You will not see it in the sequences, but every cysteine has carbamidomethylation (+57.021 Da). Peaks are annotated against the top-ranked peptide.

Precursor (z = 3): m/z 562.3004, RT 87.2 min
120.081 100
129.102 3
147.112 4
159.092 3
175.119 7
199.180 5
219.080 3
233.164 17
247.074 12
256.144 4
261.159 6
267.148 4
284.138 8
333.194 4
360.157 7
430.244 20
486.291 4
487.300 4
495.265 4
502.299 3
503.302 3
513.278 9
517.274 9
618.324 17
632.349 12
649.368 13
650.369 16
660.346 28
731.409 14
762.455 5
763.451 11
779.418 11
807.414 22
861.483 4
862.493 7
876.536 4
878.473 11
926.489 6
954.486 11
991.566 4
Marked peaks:
y1	147.112
y2	333.194
y3	430.244
y4	517.274
y5	618.324
y6	731.409
y7	878.473
b5	513.278
b6	660.346
b7	807.414
b8	954.486
y1-H2O	129.102
b5-H2O	495.265
a6	632.349
a7	779.418
a8	926.489
int(FL-CO)	233.164
int(PW-CO)	256.144
int(FL)	261.159
int(PW)	284.138
imm(F)	120.081
imm(W)	159.092
Sequence: RPATSFFFLTSPWK (prob. 0.99)
PTMs: none
Calculated monoisotopic mass: 1683.8773 Da
Share of listed intensity explained: 73%
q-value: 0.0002
Measured neutral mass: 1683.879 Da
Order not shown by the fragments: R1-S5
Likely co-fragmented peptide: MDIIFVLDR/2 at m/z 561.31, with y1 175.119, b2 247.074, b3 360.157, y4 502.299, y5 649.368, y6 762.455

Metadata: The peptides result from digestion with trypsin. Instrument and fragmentation method: Q Exactive HF-X, HCD.